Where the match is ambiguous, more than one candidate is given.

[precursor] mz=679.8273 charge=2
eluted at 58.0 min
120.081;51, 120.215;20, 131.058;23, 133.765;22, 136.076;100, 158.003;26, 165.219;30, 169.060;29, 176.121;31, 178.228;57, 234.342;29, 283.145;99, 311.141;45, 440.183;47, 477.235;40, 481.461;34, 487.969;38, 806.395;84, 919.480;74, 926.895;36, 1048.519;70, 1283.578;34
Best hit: YFEISELSGGEK
Probability: 90%
Other possibilities: none close
Modifications: none
Precursor error: -0.1 ppm
Matched intensity: 60%
Bonds covered: 4 of 11
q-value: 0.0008
Source protein: Structural maintenance of chromosomes protein 1, putative (PBANKA_0917500, A0A509APU6)
Position in protein: 1518-1529
Taxon: Plasmodium berghei
Precursor neutral mass: 1357.640 Da
Residues the ladder does not order: Y1-F2, S5-L7, S8-K12
Assignments: Imm-Y 136.076; a2 283.145; y8 806.395; y9 919.480; y10 1048.519; Imm-F 120.081; b3 440.183; b2 311.141; y5 477.235

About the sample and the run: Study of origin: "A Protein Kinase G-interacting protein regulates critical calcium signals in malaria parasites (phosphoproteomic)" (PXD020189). Sampled organism(s): Plasmodium berghei ANKA. The digest was prepared with trypsin. The measurements were made on Orbitrap Fusion Lumos.